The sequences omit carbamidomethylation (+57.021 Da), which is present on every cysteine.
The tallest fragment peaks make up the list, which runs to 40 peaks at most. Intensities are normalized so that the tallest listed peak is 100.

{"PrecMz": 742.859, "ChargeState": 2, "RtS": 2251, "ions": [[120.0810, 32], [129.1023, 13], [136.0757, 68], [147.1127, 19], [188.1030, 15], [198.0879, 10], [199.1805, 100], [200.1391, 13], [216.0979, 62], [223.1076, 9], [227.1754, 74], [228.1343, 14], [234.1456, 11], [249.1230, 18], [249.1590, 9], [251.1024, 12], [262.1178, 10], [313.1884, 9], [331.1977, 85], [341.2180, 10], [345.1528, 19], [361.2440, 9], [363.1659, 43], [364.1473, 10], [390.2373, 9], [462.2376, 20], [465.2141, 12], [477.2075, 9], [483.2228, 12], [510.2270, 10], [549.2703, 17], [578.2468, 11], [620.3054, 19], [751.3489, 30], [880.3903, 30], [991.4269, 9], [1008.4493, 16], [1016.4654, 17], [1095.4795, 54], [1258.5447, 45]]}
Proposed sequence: LLYSQEMASMPSK, firm
Modifications: none | Chemical formula: C64H105N15O21S2 | Share of listed intensity explained: 74% | Bonds covered: 11 of 12 | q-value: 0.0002 | Protein's organism: Psylliodes chrysocephalus | Order not shown by the fragments: none
What each peak is: {"y1-H2O": 129.1023, "imm(Y)": 136.0757, "y1": 147.1127, "SQ-CO internal": 188.1030, "SQ-H2O internal": 198.0879, "a2": 199.1805, "SQ internal": 216.0979, "YS-CO internal": 223.1076, "b2": 227.1754, "y2": 234.1456, "YS internal": 251.1024, "y3-H2O": 313.1884, "y3": 331.1977, "b3": 390.2373, "y4": 462.2376, "y5": 549.2703, "y6": 620.3054, "y7": 751.3489, "y8": 880.3903, "y9-NH3": 991.4269, "y9": 1008.4493, "y10": 1095.4795, "y11": 1258.5447}

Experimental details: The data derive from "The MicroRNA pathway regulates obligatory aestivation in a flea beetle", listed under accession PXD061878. Sample organism: Psylliodes chrysocephalus. Conditions of this sample: material: whole body, adult females (pool of 4). Enzyme used for proteolysis: trypsin. MS instrument: Q Exactive | fragmentation: HCD.